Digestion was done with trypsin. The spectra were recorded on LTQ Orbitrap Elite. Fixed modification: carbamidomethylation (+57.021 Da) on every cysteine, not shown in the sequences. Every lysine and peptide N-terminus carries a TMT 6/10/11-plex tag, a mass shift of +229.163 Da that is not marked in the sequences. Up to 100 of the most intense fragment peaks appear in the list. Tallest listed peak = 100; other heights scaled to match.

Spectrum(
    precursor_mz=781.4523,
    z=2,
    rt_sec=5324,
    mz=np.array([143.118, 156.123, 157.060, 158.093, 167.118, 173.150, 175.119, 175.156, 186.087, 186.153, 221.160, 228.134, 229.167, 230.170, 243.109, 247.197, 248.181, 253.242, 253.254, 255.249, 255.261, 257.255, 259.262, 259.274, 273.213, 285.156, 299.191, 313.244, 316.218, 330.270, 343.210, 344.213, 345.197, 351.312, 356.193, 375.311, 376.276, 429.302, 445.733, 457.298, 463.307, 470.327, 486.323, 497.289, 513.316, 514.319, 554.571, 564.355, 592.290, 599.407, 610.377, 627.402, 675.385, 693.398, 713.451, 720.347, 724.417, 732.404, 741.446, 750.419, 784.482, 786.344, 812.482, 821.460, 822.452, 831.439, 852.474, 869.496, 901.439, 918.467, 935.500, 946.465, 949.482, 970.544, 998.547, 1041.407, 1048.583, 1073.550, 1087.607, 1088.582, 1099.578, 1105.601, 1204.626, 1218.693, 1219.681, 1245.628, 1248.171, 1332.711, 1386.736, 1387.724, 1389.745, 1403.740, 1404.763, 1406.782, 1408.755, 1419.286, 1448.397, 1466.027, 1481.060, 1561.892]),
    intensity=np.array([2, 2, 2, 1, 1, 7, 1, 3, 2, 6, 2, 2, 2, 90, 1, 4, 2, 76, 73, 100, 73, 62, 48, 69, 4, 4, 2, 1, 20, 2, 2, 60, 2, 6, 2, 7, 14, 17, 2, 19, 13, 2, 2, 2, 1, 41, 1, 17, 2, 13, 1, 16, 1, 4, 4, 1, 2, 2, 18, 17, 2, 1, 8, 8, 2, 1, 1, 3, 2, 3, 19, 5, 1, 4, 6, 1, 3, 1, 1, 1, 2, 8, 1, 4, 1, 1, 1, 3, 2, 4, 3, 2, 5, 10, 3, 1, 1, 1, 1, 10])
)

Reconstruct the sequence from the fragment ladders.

The precursor has m/z 781.4523 and charge 2+, which gives a neutral mass of 1560.890 Da.

y series, C-terminal end first, starting from the mass of water plus a proton (19.018):
y1 376.276: +357.258 = K(+229.16)
y2 463.307: +87.031 = S
y3 564.355: +101.048 = T
y4 693.398: +129.043 = E
y5 750.419: +57.021 = G
y6 821.460: +71.041 = A
y7 935.500: +114.040 = N
y8 1048.583: +113.083 = L/I
y9 1105.601: +57.018 = G
y10 1218.693: +113.092 = L/I
Subtract the last y ion from the whole peptide (MH+): 343.20 = N with the terminal +229.16

The b-ion series, read from the N-terminus, with a start of 1.007 (one proton):
b1 344.213: +343.206 = N with the terminal +229.16
b2 457.298: +113.085 = L/I
b3 514.319: +57.021 = G
b4 627.402: +113.083 = L/I
b5 741.446: +114.044 = N
b6 812.482: +71.036 = A
b7 869.496: +57.014 = G
b8 998.547: +129.051 = E
From the final b ion to the whole peptide (MH+ minus water): 545.34 = unidentified residues

The peptide that matches is NLGINAGETSK, with a calculated mass of 1560.888 Da. The mass differences alone cannot distinguish L from I.

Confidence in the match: 99%
Peaks accounted for: 376.28 -> y1, 463.31 -> y2, 564.36 -> y3, 693.40 -> y4, 750.42 -> y5, 821.46 -> y6, 935.50 -> y7, 1048.58 -> y8, 1105.60 -> y9, 1218.69 -> y10, 344.21 -> b1, 457.30 -> b2, 514.32 -> b3, 627.40 -> b4, 741.45 -> b5, 812.48 -> b6, 869.50 -> b7, 998.55 -> b8, 675.39 -> y4-H2O, 732.40 -> y5-H2O, 918.47 -> y7-NH3, 1088.58 -> y9-NH3, 497.29 -> b3-NH3, 610.38 -> b4-NH3, 724.42 -> b5-NH3, 852.47 -> b7-NH3, 316.22 -> a1, 429.30 -> a2, 486.32 -> a3, 599.41 -> a4, 713.45 -> a5, 784.48 -> a6, 1561.89 -> parent, 243.11 -> NAG internal, 285.16 -> GIN internal, 356.19 -> GINA internal, 230.17 -> cleaved tag